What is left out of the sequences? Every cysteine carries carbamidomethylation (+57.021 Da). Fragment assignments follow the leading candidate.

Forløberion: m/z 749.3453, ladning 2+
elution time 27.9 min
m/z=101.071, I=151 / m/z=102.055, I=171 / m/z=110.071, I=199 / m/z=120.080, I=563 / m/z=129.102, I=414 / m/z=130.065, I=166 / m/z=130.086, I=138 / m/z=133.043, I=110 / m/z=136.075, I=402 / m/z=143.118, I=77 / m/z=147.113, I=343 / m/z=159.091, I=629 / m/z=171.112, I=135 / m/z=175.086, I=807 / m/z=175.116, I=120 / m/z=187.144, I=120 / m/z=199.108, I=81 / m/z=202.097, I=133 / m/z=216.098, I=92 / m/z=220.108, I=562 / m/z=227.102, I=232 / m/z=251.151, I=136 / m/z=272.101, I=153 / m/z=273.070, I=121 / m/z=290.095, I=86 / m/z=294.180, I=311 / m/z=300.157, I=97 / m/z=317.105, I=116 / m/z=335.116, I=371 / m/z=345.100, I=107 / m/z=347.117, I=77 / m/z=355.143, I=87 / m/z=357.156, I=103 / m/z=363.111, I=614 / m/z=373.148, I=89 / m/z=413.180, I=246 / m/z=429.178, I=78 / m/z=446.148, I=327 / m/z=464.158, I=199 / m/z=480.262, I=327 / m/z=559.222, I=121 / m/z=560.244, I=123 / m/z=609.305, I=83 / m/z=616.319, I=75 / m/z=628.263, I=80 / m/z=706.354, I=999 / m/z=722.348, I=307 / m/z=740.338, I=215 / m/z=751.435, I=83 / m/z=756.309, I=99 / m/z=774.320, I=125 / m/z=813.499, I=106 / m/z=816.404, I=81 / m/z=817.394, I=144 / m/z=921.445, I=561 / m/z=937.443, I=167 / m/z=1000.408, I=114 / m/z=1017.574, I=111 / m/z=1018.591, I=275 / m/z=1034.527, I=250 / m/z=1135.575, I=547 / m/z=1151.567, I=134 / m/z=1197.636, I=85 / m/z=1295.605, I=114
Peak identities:
147.11,y1
294.18,y2
480.26,y3
609.31,y4
706.35,y5
921.45,y7
1034.53,y8
1135.58,y9
1295.61,y10
363.11,b2
464.16,b3
129.10,y1-18
130.09,y1-17
816.40,y6-18
817.39,y6-17
345.10,b2-18
446.15,b3-18
774.32,b6-18
1000.41,b8-18
175.09,a1
335.12,a2
740.34,prec-18^2
199.11,internal-PE-28
216.10,internal-SQ
227.10,internal-PE
413.18,internal-PEW
101.07,imm(Q)
102.06,imm(E)
120.08,imm(F)
133.04,imm(C(cam))
159.09,imm(W)
ID: W[Oxidation]CTISQPEWFK (confidence 90%)
Formula: C70H96N16O19S
Monoisotopic mass: 1496.6758 Da
Error: +0.1 ppm
Backbone bonds with an ion: 9 of 10
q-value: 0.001

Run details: The sample was digested using trypsin. The mass spectrometer used for acquisition was Orbitrap Exploris 480.